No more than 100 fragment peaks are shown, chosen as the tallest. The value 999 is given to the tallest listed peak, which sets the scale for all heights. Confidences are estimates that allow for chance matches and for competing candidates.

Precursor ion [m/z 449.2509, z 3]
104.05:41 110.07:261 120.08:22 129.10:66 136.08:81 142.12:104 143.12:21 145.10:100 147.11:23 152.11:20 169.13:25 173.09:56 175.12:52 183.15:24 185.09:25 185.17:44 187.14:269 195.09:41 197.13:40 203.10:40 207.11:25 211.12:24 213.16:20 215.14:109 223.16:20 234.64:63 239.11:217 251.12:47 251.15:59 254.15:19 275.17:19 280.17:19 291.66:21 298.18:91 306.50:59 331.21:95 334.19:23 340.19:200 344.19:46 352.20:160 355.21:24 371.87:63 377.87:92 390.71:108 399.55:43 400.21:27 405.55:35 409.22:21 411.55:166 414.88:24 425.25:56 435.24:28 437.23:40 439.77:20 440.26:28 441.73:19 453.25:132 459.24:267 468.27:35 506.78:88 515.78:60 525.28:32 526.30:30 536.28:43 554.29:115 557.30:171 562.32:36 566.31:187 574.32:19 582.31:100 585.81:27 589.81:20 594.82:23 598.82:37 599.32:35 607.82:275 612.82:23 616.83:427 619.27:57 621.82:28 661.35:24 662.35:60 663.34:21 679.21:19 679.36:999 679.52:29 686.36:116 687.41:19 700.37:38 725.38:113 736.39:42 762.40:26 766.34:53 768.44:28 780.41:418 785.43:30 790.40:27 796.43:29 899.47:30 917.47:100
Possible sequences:
* ITTLHTPGGHGVR [confident, 99%]
PTMs: none
Formula: C58H96N20O17
Precursor error: +3.4 ppm
Backbone bonds with an ion: 11 of 12
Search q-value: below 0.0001
Protein match: Biotin carboxylase (Celly_1266, F0RGR5)
Location: 353-365
Taxon: Cellulophaga lytica
Neutral mass: 1344.731 Da
Fragment assignments:
Imm-H	110.07
y1+	175.12
int(TT-H2O)	185.09
a2+	187.14
int(GH)	195.09
b2-H2O+	197.13
int(TT)	203.10
int(HT-CO)	211.12
b2+	215.14
int(LH-CO)	223.16
y4++	234.64
int(HT)	239.11
int(LH)	251.15
y6++	291.66
b3-H2O+	298.18
y3+	331.21
b6++	334.19
y7++	340.19
y10+++	344.19
int(TLH)	352.20
y11+++	377.87
y8++	390.71
y12+++	411.55
int(TTLH)	453.25
y9++	459.24
y4+	468.27
y10-H2O++	506.78
y10++	515.78
y5+	525.28
y11-H2O++	557.30
y11++	566.31
y6+	582.31
y12-H2O++	607.82
y12++	616.83
y7-NH3+	662.35
y7+	679.36
y8-H2O+	762.40
y8+	780.41
y9-H2O+	899.47
y9+	917.47

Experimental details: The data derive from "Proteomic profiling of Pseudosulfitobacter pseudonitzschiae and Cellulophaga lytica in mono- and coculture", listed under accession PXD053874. The study's record names Cellulophaga lytica and Pseudosulfitobacter pseudonitzschiae. The sample: material: cells from agar colonies; medium: RMAR agar (1.2% agar). Proteins were digested with trypsin. The instrument was Orbitrap Exploris 480, and the fragmentation method was HCD.